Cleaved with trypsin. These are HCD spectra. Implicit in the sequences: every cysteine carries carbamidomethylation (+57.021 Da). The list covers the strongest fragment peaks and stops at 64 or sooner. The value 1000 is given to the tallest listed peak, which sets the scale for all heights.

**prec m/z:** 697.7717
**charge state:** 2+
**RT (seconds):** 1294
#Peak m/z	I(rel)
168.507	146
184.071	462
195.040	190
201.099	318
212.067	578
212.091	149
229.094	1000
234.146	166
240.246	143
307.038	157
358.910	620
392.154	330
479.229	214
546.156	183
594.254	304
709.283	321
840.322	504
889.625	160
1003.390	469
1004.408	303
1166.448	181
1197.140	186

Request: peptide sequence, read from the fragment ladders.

In neutral form, the 2+ precursor at m/z 697.7717 has a mass of 1393.529 Da.

y series, C-terminal end first, starting from the mass of water plus a proton (19.018):
y2 234.146: +215.128 = a mass that would fit K + S
y4 479.229: +245.083 = a mass that would fit M + N
y5 594.254: +115.025 = D
y6 709.283: +115.029 = D
y7 840.322: +131.039 = M
y8 1003.390: +163.068 = Y
y9 1166.448: +163.058 = Y
Taking the last y ion from MH+ leaves 228.09 = a mass that would fit M + P, or N + N

b ladder, read from the N-terminal end, beginning with a proton (1.007):
b2 229.094: +228.087 = a mass that would fit M + P, or N + N
b3 392.154: +163.060 = Y

Together the steps give [228.087]YYMDD[245.083][215.128], with each open stretch written as its mass.

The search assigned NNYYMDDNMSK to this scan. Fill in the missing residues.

Gap 228.087 -> NN (228.086)
Gap 245.083 -> NM (245.083)
Gap 215.128 -> SK (215.127)
Its calculated mass is 1393.528 Da, and the precursor gives 1393.529.

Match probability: 0.99
Peak annotations: 201.10 [a(2)]; 212.07 [b(2)-17]; 229.09 [b(2)]; 234.15 [y(2)]; 392.15 [b(3)]; 479.23 [y(4)]; 594.25 [y(5)]; 709.28 [y(6)]; 840.32 [y(7)]; 1003.39 [y(8)]; 1166.45 [y(9)]